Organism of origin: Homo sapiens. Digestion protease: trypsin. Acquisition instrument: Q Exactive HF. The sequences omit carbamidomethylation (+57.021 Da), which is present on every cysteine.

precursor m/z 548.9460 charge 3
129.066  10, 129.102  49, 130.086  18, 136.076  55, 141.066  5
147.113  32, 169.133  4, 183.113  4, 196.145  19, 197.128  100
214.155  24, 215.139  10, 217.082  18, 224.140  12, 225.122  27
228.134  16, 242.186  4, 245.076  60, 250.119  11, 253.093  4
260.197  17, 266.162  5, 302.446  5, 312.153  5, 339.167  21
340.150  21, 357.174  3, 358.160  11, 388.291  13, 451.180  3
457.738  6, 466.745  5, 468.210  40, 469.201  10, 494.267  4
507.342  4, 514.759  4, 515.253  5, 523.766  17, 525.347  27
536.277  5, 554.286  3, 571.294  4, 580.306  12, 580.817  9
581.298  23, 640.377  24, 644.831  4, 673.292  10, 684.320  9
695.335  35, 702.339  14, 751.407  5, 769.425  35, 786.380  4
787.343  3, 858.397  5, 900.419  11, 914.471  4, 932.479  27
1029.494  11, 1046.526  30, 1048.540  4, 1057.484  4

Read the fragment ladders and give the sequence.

The neutral mass is 1643.816 Da for the 3+ precursor at m/z 548.9460.

y series from the C-terminal end, starting value H2O + H+ (19.018):
y1 147.113: +128.095 = K
y2 260.197: +113.084 = L/I
y3 388.291: +128.094 = K
y4 525.347: +137.056 = H
y5 640.377: +115.030 = D
y6 769.425: +129.048 = E
y7 932.479: +163.054 = Y
y8 1046.526: +114.047 = N
Remainder from the last y ion to MH+: 598.30 = an open gap

So far the sequence reads {598.30}NYEDHKLK, with masses in place of the unread parts. Mass does not tell L from I, so L stands for either.

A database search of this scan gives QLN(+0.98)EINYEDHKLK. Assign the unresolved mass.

598.30 = QLN(+0.98)EI (calculated 598.296)
The peptide's calculated mass is 1643.816 Da.

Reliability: 0.95
Interpreted peaks: 245.08 = internal N(+0.98)E; 136.08 = imm. Y; 129.10 = y1-H2O; 468.21 = b4-H2O; 695.34 = b6-H2O; 769.43 = y6; 147.11 = y1; 1046.53 = y8; 225.12 = b2-NH3; 525.35 = y4; 932.48 = y7; 214.16 = a2; 640.38 = y5; 581.30 = b5-H2O; 339.17 = b3-H2O; 340.15 = b3-NH3; 217.08 = internal N(+0.98)E-CO; 130.09 = y1-NH3; 523.77 = y8++; 260.20 = y2; 228.13 = internal IN; 702.34 = y11++; 388.29 = y3; 580.31 = y9++; 224.14 = b2-H2O; 358.16 = internal LN(+0.98)E; 1029.49 = y8-NH3; 684.32 = b11-H2O++; 457.74 = y7-H2O++; 266.16 = internal HK; 515.25 = y8-NH3++; 751.41 = y6-H2O; 466.75 = y7++; 858.40 = b7-H2O; 242.19 = y2-H2O; 253.09 = internal DH; 571.29 = y9-H2O++; 914.47 = y7-H2O; 514.76 = y8-H2O++; 644.83 = y10++; 507.34 = y4-H2O; 357.17 = b3